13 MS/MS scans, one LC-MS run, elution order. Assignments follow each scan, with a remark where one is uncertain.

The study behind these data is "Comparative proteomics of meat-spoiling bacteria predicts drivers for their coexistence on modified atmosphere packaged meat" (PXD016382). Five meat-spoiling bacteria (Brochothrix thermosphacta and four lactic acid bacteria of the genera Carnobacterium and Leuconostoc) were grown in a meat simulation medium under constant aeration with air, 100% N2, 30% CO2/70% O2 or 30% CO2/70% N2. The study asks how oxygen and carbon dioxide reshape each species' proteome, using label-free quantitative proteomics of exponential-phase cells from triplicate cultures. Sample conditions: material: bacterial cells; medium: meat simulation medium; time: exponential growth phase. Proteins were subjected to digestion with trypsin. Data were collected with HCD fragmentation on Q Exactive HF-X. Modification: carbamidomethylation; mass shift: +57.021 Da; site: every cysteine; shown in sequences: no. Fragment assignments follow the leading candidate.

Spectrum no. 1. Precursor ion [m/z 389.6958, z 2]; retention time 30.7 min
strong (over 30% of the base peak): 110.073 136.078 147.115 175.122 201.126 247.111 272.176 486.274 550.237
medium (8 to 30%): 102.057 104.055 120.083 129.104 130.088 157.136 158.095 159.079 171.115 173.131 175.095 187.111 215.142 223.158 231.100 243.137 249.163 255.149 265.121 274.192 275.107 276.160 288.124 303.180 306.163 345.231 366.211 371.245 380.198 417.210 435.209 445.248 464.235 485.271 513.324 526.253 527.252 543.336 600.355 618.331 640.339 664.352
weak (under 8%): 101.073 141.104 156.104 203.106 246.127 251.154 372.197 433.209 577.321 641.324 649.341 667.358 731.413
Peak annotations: none
Candidate peptides: not identified
Neutral mass: 777.377 Da

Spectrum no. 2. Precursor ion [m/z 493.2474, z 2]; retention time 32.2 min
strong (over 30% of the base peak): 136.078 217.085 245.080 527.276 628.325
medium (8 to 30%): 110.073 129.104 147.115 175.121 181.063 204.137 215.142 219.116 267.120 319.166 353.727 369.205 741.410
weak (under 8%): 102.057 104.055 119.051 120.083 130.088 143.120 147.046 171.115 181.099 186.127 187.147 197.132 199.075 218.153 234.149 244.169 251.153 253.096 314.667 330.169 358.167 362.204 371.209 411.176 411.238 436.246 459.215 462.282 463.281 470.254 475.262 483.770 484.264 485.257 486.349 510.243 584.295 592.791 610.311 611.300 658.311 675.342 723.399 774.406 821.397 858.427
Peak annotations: none
Candidate peptides: no reliable match
Neutral mass: 984.480 Da

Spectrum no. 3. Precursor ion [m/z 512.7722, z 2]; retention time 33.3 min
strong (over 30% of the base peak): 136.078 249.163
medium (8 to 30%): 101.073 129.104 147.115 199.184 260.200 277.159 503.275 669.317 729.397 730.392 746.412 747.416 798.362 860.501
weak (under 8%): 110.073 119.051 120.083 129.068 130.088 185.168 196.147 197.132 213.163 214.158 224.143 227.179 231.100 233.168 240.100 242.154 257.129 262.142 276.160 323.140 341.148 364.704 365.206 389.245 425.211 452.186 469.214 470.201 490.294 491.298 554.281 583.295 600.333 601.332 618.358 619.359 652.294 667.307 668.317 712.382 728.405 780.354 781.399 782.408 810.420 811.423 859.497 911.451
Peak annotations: y1 147.115, y2 276.160, y5 669.317, y6 798.362, y7 911.451, b2 227.179, y1-H2O 129.104, y1-NH3 130.088, y5-NH3 652.294, y6-H2O 780.354, a2 199.184, imm Y 136.078
Candidate peptides:
1. ILETYEEK | 85%
Elemental formula: C46H73N9O17
Calculated mass: 1023.5124 Da
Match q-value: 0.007
Neutral mass: 1023.530 Da

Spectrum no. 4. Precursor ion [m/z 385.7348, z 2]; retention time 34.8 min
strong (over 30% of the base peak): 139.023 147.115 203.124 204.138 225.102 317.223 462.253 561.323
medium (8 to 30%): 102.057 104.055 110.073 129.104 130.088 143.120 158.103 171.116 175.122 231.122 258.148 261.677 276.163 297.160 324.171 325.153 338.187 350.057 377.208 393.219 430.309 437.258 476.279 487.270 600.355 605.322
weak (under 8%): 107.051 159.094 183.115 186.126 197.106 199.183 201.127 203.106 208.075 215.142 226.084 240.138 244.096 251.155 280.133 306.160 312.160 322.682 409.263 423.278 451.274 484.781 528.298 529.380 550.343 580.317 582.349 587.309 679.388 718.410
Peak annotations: y1 175.122, y5 487.270, y6 600.355, b2 171.116, y3-NH3 312.160, a2 143.120
Candidate peptides:
1. GILTGPGR | 25%
Neutral mass: 769.455 Da

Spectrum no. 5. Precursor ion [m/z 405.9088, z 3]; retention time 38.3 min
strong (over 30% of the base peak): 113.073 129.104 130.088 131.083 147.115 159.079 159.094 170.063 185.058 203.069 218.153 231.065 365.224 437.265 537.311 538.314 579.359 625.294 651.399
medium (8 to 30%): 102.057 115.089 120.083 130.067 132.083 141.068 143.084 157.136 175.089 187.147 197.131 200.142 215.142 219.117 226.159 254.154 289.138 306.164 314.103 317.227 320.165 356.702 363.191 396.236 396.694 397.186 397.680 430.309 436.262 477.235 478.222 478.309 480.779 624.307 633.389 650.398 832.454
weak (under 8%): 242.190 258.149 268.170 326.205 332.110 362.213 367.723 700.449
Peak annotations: y1 147.115, y2 218.153, y9 2+ 480.779, b2 143.084, y1-H2O 129.104, y1-NH3 130.088, y2-H2O 200.142, y5-H2O 2+ 258.149, a2 115.089
Candidate peptides:
1. AALLSNLTVDAK | 65%
Neutral mass: 1214.705 Da

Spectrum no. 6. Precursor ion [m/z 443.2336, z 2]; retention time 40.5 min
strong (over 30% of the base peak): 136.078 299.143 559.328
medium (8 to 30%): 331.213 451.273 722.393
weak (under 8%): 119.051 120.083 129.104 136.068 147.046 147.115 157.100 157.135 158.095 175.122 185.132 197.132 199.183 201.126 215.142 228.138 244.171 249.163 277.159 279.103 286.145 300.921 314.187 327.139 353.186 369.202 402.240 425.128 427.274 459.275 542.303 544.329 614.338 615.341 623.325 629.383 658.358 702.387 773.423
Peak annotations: y1 175.122, y3 331.213, y5 559.328, y6 722.393, b2 327.139, y1-NH3 158.095, y3-NH3 314.187, y4-NH3 427.274, y5-NH3 542.303, y6-NH3 2+ 353.186, a2 299.143, int GV-CO 129.104, int GV 157.100, int YD 279.103, int DLG 286.145, imm Y 136.078
Candidate peptides:
1. YYDLGVR | 50%
Neutral mass: 884.453 Da

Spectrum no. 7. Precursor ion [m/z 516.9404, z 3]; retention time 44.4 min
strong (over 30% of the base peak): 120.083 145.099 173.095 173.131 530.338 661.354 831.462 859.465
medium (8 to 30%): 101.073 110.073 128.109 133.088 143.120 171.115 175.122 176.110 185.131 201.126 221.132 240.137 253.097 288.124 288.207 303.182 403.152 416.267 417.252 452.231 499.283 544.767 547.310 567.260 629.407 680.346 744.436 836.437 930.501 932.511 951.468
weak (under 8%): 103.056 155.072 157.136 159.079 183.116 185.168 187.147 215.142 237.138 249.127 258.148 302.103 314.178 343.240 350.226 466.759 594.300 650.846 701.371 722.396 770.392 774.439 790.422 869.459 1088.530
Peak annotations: none
Candidate peptides: no confident match
Neutral mass: 1547.799 Da

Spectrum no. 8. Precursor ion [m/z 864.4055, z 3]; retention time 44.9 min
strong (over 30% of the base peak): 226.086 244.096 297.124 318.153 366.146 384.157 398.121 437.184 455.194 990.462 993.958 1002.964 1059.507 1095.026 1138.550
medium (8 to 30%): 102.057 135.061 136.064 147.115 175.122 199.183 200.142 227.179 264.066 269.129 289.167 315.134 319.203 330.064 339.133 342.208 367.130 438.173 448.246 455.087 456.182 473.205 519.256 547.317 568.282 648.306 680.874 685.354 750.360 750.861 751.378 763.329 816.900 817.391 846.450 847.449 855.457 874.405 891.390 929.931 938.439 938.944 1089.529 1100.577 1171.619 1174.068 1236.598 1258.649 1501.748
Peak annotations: none
Candidate peptides: no confident match
Neutral mass: 2590.195 Da

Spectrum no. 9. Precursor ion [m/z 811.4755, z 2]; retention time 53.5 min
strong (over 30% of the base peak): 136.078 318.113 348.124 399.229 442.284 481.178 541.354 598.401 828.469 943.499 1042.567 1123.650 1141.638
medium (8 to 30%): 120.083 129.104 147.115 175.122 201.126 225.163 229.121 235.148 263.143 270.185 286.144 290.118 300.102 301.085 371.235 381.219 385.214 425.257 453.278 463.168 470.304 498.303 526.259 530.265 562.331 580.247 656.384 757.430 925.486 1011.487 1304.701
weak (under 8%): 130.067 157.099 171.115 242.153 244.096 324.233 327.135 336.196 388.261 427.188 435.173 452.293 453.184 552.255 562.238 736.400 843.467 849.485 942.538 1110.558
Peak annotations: none
Candidate peptides: unidentified
Neutral mass: 1620.936 Da

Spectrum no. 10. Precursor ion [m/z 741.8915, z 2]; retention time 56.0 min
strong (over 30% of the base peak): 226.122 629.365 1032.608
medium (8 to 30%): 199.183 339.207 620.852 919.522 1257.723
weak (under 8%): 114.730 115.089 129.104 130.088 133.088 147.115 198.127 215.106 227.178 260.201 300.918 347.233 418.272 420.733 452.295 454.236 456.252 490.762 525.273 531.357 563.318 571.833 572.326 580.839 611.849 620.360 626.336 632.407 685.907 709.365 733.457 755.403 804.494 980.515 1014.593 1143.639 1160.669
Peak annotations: none
Candidate peptides: none found
Neutral mass: 1481.768 Da

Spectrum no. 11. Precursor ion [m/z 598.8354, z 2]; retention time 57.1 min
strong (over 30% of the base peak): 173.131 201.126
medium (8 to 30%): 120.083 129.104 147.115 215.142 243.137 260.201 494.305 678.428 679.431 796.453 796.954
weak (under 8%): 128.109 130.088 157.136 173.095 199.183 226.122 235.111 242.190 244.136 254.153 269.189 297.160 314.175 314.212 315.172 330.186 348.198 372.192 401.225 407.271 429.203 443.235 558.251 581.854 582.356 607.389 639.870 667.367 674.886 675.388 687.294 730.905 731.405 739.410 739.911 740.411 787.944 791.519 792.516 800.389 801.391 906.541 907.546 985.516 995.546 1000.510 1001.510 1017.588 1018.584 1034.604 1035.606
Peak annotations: none
Candidate peptides: unknown
Neutral mass: 1195.656 Da

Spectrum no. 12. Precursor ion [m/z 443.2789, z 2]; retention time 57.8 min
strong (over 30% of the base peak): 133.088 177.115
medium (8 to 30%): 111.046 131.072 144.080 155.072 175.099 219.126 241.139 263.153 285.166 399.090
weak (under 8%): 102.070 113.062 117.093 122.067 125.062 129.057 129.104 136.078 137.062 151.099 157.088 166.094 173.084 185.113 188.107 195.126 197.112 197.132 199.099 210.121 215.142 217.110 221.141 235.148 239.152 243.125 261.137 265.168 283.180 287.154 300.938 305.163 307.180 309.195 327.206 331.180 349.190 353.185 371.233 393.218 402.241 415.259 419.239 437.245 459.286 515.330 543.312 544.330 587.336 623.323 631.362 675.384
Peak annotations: none
Candidate peptides: unassigned
Neutral mass: 884.543 Da

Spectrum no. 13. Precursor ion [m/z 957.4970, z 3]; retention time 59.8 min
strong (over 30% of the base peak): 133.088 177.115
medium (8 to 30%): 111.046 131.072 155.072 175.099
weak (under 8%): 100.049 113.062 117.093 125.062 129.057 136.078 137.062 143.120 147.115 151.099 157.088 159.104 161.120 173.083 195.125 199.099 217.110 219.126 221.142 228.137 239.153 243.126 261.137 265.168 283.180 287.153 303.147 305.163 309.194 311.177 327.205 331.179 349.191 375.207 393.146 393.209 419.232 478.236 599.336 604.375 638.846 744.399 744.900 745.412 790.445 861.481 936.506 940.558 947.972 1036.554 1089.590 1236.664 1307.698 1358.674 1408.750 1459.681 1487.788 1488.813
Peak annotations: none
Candidate peptides: no reliable match
Neutral mass: 2869.469 Da